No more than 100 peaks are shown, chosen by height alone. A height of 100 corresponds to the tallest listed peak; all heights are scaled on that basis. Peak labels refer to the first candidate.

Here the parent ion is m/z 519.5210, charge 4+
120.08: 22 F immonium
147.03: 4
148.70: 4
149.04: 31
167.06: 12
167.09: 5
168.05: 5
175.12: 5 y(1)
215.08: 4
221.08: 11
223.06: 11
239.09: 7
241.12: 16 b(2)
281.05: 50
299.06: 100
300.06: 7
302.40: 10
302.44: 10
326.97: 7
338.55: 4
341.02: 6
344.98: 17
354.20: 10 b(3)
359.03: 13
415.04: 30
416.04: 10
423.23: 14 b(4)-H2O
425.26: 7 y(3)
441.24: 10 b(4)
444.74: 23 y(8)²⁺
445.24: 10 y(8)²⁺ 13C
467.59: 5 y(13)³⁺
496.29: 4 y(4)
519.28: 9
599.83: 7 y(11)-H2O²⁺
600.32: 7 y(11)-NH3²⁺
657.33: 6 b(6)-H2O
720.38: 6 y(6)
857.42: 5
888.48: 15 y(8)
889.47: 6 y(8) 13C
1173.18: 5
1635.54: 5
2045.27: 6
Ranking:
#1 (+26)-VDLSFSPSQSLPASHAHLR	85%
Modified residues: an acetaldehyde adduct on the N-terminus | Calculated monoisotopic mass: 2074.0596 Da | Error: -2.3 ppm | Matched intensity: 31% | Bonds covered: 9 of 18 | Protein: Alpha-2-macroglobulin (A2M, P01023) | Residues: 568-586 | Taxon: Homo sapiens | Precursor neutral mass: 2074.055 Da | Residues the ladder does not order: V1-D2, F5-S6, P7-L11, P12-A13, S14-H15, H17-L18

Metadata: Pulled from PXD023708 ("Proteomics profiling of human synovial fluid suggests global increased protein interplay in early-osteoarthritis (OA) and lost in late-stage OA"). Sample organism: Homo sapiens. The sample: material: synovial fluid; clinical group: knee osteoarthritis. Peptides were produced with trypsin as the protease. The peptide ions were fragmented by HCD; the mass spectrometer was Q Exactive HF-X.